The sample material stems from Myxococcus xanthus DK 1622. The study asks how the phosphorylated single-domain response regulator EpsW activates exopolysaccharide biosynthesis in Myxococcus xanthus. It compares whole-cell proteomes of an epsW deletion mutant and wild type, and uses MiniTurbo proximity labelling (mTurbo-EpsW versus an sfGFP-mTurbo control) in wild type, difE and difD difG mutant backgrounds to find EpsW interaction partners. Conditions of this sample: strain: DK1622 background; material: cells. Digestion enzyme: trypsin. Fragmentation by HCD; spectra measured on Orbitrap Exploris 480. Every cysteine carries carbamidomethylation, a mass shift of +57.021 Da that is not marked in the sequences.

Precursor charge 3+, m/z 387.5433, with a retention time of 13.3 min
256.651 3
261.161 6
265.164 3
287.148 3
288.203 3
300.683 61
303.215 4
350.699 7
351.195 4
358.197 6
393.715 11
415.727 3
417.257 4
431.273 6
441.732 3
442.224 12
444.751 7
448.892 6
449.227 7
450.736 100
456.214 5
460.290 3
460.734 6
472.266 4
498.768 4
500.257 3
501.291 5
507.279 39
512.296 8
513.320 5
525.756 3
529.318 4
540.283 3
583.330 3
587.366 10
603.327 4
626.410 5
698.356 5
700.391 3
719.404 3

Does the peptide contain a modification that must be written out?
Modifications to report: none.

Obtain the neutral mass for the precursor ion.
The value is 1159.608 Da, the product of (m/z − 1.00728) and 3.

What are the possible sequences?
FLNADAPTRR
ID confidence: 99%

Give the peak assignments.
mz,ion
256.65,y4-NH3++
261.16,b2
265.16,y4++
300.68,y5++
358.20,y6++
393.72,y7++
441.73,y8-H2O++
442.22,y8-NH3++
450.74,y8++
498.77,y9-NH3++
507.28,y9++
512.30,y4-NH3
529.32,y4
583.33,y5-NH3
698.36,y6-NH3

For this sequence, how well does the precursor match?
We calculate m/z 387.5439, so the error is -1.5 ppm.

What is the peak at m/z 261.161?
What appears at m/z 261.161 is b2, namely the first 2 residues (FL), charge 1+.

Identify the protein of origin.
DnaK family protein (MXAN_3778, Q1D5W3), residues 87 to 96.

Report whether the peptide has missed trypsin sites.
Missed after R9; count 1.